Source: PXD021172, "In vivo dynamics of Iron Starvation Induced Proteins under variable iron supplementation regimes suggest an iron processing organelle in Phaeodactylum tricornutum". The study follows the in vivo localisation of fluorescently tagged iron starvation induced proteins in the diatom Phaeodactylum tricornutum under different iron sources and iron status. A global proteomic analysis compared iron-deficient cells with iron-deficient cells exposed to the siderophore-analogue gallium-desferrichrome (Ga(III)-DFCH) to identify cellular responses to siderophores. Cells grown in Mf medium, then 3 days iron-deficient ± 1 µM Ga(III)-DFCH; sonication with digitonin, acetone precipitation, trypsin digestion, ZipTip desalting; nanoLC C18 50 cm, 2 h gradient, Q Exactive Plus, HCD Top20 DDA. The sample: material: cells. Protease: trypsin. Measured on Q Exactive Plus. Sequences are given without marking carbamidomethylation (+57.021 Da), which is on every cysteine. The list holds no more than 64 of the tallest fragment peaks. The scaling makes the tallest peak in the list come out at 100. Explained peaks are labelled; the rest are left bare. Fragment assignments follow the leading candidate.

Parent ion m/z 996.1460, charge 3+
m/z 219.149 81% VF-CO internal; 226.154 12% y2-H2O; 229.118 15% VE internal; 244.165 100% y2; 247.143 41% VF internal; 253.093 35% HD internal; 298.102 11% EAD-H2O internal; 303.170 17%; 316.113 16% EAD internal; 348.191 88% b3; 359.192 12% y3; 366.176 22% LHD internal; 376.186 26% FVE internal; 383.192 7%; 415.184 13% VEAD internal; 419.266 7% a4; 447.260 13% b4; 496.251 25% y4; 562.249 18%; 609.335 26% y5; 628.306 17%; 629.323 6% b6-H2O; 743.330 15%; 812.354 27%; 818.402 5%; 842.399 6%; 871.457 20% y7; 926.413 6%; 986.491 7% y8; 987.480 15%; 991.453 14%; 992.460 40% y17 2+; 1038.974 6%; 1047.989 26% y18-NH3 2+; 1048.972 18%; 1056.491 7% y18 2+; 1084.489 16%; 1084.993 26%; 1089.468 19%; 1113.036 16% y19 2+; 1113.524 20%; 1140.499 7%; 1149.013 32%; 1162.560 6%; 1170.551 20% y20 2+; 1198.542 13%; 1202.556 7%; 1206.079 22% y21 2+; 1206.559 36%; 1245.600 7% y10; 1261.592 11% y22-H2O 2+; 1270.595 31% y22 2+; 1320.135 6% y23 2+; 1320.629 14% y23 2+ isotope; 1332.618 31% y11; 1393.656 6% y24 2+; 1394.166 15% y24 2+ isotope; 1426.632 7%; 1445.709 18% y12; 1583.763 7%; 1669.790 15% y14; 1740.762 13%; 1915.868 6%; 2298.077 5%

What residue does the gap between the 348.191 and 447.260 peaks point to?
The gap is 99.069, which matches valine (V), residue mass 99.068.

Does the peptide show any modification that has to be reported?
Modifications to report: none.

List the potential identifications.
TVFVEADIQGEQSHLSCVDYVLHDPK
Confidence in the match: very strong, 99%